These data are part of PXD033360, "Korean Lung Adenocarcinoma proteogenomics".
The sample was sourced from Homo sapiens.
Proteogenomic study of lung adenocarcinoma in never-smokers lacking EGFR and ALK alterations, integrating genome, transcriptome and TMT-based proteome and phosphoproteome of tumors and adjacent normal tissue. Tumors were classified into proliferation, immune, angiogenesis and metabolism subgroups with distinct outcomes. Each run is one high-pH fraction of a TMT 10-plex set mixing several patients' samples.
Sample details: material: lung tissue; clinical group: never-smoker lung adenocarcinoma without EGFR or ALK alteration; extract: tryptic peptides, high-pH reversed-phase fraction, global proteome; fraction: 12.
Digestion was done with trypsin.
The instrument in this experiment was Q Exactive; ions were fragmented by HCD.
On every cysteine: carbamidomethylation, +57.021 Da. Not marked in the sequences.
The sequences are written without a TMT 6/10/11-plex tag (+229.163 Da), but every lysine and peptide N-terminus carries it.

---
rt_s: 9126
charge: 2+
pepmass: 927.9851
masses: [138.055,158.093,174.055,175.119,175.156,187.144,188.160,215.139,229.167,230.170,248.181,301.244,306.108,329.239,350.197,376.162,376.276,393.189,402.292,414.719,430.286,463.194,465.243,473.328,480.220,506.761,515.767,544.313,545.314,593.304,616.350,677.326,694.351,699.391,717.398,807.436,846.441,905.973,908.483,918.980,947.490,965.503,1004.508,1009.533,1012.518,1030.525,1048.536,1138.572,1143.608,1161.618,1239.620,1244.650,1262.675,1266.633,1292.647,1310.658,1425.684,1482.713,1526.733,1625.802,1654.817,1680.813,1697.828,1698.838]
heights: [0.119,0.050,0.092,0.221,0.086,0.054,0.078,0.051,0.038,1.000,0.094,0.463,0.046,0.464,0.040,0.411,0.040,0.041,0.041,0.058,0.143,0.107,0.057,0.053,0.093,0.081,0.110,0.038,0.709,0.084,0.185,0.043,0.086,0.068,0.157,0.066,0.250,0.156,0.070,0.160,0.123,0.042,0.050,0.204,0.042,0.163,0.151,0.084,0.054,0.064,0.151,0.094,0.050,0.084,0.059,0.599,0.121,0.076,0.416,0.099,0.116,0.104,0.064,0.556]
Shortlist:
* VTDATETTITISW[Dioxidation]R (90%)
Mods: dioxidation on W13 | Calculated mass: 1853.9574 Da | Precursor mass error: -0.9 ppm | Matched intensity: 76% | From protein: Fibronectin (FN1, P02751) | Protein positions: 1913-1926 | Organism: Homo sapiens | Observed mass: 1853.956 Da | Order not shown by the fragments: none
Marked peaks: 230.170 [intact tag] | 545.314 [b3] | 1310.658 [y11] | 329.239 [b1] | 301.244 [a1] | 1526.733 [y13] | 376.162 [y2-NH3] | 846.441 [b6] | 175.119 [y1] | 1009.533 [y8] | 616.350 [b4] | 1030.525 [b8-H2O] | 918.980 [parent-H2O++] | 717.398 [b5] | 1048.536 [b8] | 1239.620 [y10] | 430.286 [b2] | 947.490 [b7] | 1425.684 [y12] | 463.194 [y3-NH3] | 1244.650 [b10-H2O] | 480.220 [y3] | 694.351 [y5] | 593.304 [y4] | 1138.572 [y9] | 908.483 [y7] | 699.391 [b5-H2O] | 807.436 [y6] | 1161.618 [b9] | 1292.647 [y11-H2O] | 187.144 [int. TI-CO] | 1143.608 [b9-H2O] | 215.139 [int. TI] | 158.093 [y1-NH3] | 1262.675 [b10] | 306.108 [int. SW[Dioxidation]] | 677.326 [y5-NH3] | 402.292 [a2] | 393.189 [y2]